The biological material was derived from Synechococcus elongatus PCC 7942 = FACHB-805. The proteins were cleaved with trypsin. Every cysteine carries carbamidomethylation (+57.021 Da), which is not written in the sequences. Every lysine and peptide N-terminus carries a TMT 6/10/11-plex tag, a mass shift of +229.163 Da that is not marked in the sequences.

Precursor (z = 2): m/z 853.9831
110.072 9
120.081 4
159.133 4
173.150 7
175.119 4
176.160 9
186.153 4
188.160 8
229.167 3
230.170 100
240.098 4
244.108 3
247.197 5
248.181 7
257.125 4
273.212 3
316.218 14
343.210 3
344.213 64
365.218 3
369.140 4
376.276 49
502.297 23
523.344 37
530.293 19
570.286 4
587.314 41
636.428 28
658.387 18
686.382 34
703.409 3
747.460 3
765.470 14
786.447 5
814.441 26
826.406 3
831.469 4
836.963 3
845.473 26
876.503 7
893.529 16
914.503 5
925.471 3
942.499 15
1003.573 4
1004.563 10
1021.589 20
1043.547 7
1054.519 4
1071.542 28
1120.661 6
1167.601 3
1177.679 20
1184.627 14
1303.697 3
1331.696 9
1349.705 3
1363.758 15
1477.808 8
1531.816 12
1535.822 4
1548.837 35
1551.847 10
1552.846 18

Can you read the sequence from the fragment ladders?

The uncharged mass of the precursor at m/z 853.9831 (2+) is 1705.952 Da.

Start at 19.018 (water plus a proton) and follow the y series from the C-terminus:
y1 376.276: +357.258 = K(+229.16)
y2 523.344: +147.068 = F
y3 636.428: +113.084 = L/I
y4 765.470: +129.042 = E
y5 893.529: +128.059 = Q
y6 1021.589: +128.060 = Q
y7 1120.661: +99.072 = V
y8 1177.679: +57.018 = G
y9 1363.758: +186.079 = W
Subtract the last y ion from the whole peptide (MH+): 343.20 = N with the terminal +229.16

b ladder, starting at 1.007 for a proton, read from the N-terminus:
b1 344.213: +343.206 = N with the terminal +229.16
b2 530.293: +186.080 = W
b3 587.314: +57.021 = G
b4 686.382: +99.068 = V
b5 814.441: +128.059 = Q
b6 942.499: +128.058 = Q
b7 1071.542: +129.043 = E
b8 1184.627: +113.085 = L/I
b9 1331.696: +147.069 = F
What remains between the final b ion and the whole peptide (MH+, less water)? 357.25 = K(+229.16)

The matched peptide reads NWGVQQELFK and has a calculated mass of 1705.956 Da. Note that the steps do not separate L from I.

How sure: 0.99
Peak annotations: 230.170 tag ion, 344.213 b1, 376.276 y1, 587.314 b3, 523.344 y2, 686.382 b4, 636.428 y3, 1071.542 b7, 814.441 b5, 845.473 parent-NH3^2, 502.297 a2, 1021.589 y6, 1177.679 y8, 530.293 b2, 658.387 a4, 893.529 y5, 942.499 b6, 1363.758 y9, 316.218 a1, 765.470 y4, 1184.627 b8, 1004.563 y6-NH3, 1331.696 b9, 1043.547 a7, 876.503 y5-NH3, 1120.661 y7, 786.447 a5, 914.503 a6, 1054.519 b7-NH3, 570.286 b3-NH3, 257.125 internal QQ, 120.081 imm. F, 1003.573 y6-H2O, 244.108 internal WG, 925.471 b6-NH3, 747.460 y4-H2O, 1303.697 a9, 1167.601 b8-NH3